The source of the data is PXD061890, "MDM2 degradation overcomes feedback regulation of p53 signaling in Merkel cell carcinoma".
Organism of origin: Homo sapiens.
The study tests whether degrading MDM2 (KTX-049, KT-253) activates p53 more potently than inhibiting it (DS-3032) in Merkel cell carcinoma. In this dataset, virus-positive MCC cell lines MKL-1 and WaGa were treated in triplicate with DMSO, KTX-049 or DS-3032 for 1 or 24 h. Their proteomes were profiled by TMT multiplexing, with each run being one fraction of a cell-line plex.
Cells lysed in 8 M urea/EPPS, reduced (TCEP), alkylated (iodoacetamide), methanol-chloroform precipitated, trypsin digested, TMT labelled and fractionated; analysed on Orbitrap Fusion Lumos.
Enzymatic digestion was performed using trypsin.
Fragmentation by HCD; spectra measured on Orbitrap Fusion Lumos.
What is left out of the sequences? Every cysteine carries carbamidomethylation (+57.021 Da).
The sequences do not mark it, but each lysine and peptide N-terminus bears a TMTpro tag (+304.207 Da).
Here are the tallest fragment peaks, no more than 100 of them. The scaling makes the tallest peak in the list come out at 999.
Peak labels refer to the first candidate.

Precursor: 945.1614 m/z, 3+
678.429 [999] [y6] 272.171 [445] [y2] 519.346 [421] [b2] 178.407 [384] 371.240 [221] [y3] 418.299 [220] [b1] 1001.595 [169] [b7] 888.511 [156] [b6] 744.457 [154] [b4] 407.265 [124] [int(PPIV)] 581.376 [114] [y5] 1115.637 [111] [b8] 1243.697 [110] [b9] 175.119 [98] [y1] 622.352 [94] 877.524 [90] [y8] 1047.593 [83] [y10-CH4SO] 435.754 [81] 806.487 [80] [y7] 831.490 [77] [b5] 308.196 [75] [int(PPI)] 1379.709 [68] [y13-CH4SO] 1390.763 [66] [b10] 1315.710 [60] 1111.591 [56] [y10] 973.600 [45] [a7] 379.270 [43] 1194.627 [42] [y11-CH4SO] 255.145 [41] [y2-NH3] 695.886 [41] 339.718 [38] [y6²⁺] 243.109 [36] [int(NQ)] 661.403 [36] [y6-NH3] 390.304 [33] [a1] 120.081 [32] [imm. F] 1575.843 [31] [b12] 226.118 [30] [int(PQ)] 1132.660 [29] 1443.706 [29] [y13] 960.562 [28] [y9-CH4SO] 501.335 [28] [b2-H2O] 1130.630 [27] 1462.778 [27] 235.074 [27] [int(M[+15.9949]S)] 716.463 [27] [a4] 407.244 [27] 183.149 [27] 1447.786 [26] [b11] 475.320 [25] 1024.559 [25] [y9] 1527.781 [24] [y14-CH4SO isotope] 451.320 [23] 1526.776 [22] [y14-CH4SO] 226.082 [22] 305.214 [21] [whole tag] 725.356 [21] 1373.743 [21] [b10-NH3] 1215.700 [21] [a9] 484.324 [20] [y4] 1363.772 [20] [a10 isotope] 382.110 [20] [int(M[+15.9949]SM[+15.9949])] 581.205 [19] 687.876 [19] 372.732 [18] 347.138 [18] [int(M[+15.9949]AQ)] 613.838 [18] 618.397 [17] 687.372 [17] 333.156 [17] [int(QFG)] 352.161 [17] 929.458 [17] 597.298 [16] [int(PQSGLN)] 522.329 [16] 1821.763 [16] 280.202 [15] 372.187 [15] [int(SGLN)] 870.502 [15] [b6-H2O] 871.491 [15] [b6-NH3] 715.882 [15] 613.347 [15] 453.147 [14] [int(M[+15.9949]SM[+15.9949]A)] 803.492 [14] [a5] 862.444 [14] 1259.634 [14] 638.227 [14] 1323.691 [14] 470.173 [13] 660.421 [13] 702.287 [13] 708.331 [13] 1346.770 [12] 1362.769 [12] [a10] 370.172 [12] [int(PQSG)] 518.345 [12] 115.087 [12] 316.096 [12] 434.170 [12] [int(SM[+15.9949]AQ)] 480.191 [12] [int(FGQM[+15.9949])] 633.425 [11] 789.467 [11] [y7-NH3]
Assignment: ITPQSGLNQFGQM[+15.9949]SM[+15.9949]AQPPIVPR (prob. 99%)
Elemental formula: C117[13C]7H202N32[15N]2O37S2 | Mass error: +1.3 ppm | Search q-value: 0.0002 | Organism: Homo sapiens